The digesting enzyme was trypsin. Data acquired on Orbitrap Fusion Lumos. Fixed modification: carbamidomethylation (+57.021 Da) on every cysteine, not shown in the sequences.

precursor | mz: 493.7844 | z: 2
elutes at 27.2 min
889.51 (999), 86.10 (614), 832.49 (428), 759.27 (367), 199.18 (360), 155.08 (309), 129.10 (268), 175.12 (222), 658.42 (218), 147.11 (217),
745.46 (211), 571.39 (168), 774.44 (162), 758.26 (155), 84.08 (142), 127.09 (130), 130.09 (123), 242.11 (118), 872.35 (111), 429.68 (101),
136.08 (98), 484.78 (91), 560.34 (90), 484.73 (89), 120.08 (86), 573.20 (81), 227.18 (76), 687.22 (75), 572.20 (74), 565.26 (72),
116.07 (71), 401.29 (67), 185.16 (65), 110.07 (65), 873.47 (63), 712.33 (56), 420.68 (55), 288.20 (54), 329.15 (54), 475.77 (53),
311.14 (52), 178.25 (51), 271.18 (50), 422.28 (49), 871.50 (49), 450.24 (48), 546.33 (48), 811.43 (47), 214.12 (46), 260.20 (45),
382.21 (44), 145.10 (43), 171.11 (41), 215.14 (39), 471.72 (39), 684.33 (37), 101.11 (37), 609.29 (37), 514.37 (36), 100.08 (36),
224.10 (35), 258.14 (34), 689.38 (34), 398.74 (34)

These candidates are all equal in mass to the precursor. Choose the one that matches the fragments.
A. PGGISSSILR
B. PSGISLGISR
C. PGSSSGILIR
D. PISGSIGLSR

C

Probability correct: 99%
Fragment assignments:
ion	m/z
y1	175.12
y2	288.20
y3	401.29
y4	514.37
y5	571.39
y6	658.42
y7	745.46
y8	832.49
y9	889.51
b2	155.08
b3	242.11
b4	329.15
y2-NH3	271.18
y9-H2O	871.50
b3-H2O	224.10
b4-H2O	311.14
a2	127.09
a3	214.12
prec-H2O^2	484.78
int GI	171.11
int IL-CO	199.18
int IL	227.18
int SGI	258.14
L/I immonium	86.10